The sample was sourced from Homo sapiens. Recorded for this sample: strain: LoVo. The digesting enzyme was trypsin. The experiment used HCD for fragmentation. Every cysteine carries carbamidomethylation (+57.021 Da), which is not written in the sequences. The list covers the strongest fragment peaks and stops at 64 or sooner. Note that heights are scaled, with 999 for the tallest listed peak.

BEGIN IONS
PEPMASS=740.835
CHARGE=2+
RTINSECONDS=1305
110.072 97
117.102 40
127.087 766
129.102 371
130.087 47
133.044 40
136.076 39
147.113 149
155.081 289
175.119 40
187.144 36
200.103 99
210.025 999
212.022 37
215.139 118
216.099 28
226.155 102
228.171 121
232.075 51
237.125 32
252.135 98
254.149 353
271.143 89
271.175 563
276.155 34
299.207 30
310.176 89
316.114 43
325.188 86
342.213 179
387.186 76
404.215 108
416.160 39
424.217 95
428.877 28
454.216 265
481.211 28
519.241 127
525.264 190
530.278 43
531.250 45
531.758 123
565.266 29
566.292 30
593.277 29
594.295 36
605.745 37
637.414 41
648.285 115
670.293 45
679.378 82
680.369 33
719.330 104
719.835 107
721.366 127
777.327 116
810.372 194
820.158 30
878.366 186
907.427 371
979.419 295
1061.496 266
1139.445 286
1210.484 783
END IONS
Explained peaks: 129.102 (y1-18), 130.087 (y1-17), 133.044 (imm C(cam)), 147.113 (y1), 254.149 (b2-17), 271.175 (b2), 276.155 (y2), 325.188 (b3-17), 342.213 (b3), 387.186 (y3-17), 404.215 (y3), 481.211 (y8-18^2), 519.241 (y4), 605.745 (y10^2), 648.285 (y5), 777.327 (y6), 878.366 (y7), 979.419 (y8), 1139.445 (y9), 1210.484 (y10)
Hits: {"(+43.01)-VKACTTEEDQEK": 0.99}
PTMs: carbamylation on the N-terminus
Elemental formula: C58H97N17O26S
Matched intensity: 42%
Bonds covered: 10 of 11
Species: Homo sapiens
Measured neutral mass: 1479.655 Da